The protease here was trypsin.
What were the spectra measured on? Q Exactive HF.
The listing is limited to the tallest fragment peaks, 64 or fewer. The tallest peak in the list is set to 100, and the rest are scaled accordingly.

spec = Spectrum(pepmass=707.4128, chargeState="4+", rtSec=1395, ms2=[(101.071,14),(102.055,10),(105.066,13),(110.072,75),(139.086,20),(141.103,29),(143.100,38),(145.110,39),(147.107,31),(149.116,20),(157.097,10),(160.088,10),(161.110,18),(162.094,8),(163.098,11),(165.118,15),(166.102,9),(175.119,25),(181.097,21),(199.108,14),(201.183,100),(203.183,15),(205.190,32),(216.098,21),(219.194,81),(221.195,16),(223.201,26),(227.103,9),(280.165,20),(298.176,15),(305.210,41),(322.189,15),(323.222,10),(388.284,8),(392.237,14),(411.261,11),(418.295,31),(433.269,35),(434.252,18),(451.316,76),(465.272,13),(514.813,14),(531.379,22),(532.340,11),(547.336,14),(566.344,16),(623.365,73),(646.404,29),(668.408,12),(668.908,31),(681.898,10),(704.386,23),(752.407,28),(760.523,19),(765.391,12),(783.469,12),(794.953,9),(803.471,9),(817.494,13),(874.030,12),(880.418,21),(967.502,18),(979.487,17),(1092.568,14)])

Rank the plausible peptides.
(itraq8)-QVGN(deam)VTK(itraq8)PTVIISQEGDK(itraq8) (highly likely, 95%)

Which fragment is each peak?
451.316 [y1+] | 623.365 [y3+] | 305.210 [intact tag] | 433.269 [b1+] | 668.908 [b7++] | 752.407 [y4+] | 704.386 [b4+] | 280.165 [int PTV-H2O] | 967.502 [y6+] | 566.344 [y2+] | 298.176 [int PTV] | 101.071 [imm Q] | 817.494 [b10++] | 874.030 [b11++] | 532.340 [b2+] | 411.261 [int PTVI] | 102.055 [imm E]

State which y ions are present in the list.
y1, y2, y3, y4 and y6.